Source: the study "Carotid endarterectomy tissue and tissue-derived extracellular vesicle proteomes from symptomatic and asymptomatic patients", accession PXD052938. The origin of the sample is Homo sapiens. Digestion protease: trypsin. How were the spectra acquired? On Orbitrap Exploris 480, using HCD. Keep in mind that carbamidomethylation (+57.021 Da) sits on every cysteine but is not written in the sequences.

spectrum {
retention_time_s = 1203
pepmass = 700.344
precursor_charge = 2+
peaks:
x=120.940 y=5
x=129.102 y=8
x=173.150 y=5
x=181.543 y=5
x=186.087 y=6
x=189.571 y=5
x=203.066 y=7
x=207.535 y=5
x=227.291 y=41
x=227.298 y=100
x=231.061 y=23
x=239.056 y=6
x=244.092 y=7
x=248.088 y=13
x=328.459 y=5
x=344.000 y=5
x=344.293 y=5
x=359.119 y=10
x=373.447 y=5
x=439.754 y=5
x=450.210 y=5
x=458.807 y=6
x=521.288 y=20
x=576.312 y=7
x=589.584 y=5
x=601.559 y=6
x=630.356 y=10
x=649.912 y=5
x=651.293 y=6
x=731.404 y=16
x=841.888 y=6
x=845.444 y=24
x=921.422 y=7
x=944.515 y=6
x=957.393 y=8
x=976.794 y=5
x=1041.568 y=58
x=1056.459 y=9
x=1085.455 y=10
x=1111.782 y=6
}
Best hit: DDQPVNTAQGNLK (99%)
Calculated monoisotopic mass: 1398.6739 Da
Share of listed intensity explained: 38%
Protein match: Hemicentin-1 (HMCN1, Q96RW7)
Protein positions: 1863-1875
Neutral mass: 1398.673 Da
Order taken from the database: A8-K13
Labelled peaks: 1041.568: y10 | 845.444: y8 | 231.061: b2 | 521.288: y10++ | 731.404: y7 | 359.119: b3 | 630.356: y6 | 129.102: y1-H2O | 203.066: a2 | 576.312: y11-H2O++ | 944.515: y9